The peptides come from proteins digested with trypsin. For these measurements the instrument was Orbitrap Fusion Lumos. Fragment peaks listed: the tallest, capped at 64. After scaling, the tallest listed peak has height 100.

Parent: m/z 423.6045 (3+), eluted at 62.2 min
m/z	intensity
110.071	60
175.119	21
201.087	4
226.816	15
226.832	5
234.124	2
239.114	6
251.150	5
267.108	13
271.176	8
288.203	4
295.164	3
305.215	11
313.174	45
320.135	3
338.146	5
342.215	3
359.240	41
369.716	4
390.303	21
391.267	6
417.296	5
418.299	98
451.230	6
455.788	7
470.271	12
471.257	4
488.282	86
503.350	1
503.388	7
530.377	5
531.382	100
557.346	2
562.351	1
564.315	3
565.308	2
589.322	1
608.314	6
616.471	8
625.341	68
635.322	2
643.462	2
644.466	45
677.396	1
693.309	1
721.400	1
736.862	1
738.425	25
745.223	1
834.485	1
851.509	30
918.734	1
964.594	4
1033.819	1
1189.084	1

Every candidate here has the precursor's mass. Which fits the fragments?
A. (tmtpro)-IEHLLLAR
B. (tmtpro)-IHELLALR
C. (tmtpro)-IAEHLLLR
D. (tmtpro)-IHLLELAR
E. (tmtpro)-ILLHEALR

E

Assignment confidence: 95%
Fragment ions: y1 = 175.119 | y2 = 288.203 | y3 = 359.240 | y4 = 488.282 | y5 = 625.341 | y5 2+ = 313.174 | y6 = 738.425 | y6 2+ = 369.716 | y7 = 851.509 | b1 = 418.299 | b2 = 531.382 | b3 = 644.466 | b4 2+ = 391.267 | b5 2+ = 455.788 | y2-NH3 = 271.176 | y3-NH3 = 342.215 | y4-H2O = 470.271 | y4-NH3 = 471.257 | y5-NH3 = 608.314 | y6-NH3 = 721.400 | y7-NH3 = 834.485 | a1 = 390.303 | a2 = 503.388 | a3 = 616.471 | internal EA = 201.087 | internal HE-CO = 239.114 | internal LH = 251.150 | internal HE = 267.108 | internal HEA-H2O = 320.135 | internal HEA = 338.146 | internal LHEA = 451.230 | immonium H = 110.071 | cleaved tag = 305.215